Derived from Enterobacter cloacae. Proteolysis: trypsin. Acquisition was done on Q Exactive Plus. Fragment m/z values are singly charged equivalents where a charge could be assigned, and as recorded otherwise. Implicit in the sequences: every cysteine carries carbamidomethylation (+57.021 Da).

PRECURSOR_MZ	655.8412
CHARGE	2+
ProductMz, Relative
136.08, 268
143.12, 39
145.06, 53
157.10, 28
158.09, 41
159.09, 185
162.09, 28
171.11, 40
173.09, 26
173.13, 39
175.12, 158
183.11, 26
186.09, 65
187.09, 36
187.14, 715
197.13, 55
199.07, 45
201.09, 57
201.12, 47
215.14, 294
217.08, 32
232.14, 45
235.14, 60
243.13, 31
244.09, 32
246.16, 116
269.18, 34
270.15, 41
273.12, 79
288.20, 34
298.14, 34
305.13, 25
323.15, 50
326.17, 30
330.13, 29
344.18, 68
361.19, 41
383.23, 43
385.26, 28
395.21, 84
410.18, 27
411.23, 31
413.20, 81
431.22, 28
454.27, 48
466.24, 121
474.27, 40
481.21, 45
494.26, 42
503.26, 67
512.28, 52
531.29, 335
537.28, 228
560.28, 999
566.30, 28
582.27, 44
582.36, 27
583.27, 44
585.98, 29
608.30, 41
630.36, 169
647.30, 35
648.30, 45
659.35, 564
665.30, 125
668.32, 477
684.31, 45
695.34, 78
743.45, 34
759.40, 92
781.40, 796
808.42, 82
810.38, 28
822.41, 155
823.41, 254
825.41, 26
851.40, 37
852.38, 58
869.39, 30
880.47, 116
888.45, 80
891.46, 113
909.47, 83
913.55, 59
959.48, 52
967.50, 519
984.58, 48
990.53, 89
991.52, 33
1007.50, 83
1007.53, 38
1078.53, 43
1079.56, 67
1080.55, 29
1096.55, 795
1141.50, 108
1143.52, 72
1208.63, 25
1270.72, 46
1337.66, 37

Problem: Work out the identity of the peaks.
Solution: 175.12 = y1; 395.21 = y3; 466.24 = y4; 537.28 = y5; 668.32 = y6; 781.40 = y7; 880.47 = y8; 967.50 = y9; 1096.55 = y10; 215.14 = b2; 344.18 = b3; 431.22 = b4; 158.09 = y1-NH3; 1078.53 = y10-H2O; 197.13 = b2-H2O; 326.17 = b3-H2O; 413.20 = b4-H2O; 512.28 = b5-H2O; 187.14 = a2; 199.07 = int ES-H2O; 217.08 = int ES; 243.13 = int LE; 136.08 = imm. Y

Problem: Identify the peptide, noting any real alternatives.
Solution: TLESVLMAAGYR - near certain

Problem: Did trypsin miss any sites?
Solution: No missed cleavages.